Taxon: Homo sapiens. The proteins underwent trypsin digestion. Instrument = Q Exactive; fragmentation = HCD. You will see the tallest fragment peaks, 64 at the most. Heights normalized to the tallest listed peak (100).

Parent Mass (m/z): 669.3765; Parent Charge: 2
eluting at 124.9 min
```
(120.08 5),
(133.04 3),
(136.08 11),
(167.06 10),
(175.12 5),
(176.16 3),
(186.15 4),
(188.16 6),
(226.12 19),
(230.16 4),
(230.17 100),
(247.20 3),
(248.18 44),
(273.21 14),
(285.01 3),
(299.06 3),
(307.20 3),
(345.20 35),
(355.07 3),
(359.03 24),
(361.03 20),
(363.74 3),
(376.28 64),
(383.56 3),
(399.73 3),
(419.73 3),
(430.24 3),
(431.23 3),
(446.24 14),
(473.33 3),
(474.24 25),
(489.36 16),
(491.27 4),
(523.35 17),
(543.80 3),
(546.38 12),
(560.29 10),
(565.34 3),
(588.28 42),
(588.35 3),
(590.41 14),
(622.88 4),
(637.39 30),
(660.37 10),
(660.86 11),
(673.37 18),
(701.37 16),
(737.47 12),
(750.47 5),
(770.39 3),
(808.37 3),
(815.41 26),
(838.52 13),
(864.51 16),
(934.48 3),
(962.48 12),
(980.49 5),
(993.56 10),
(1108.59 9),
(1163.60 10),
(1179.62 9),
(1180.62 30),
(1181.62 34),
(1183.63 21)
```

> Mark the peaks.
y_1: 376.28
y_2: 523.35
y_3: 637.39
y_4: 750.47
y_5: 864.51
y_6: 993.56
b_1: 345.20
b_2: 474.24
b_3: 588.28
b_4: 701.37
b_5: 815.41
b_6: 962.48
a_2: 446.24
a_3: 560.29
a_4: 673.37
a_6: 934.48
precursor-H2O(2+): 660.37
precursor-NH3(2+): 660.86
Imm-F: 120.08
tag ion: 230.17

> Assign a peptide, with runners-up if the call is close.
[TMT6plex]-DENINFK[TMT6plex] (99%)

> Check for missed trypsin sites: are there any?
No missed cleavages.

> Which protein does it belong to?
Nuclear autoantigen Sp-100 (SP100, P23497), residues 595 to 601.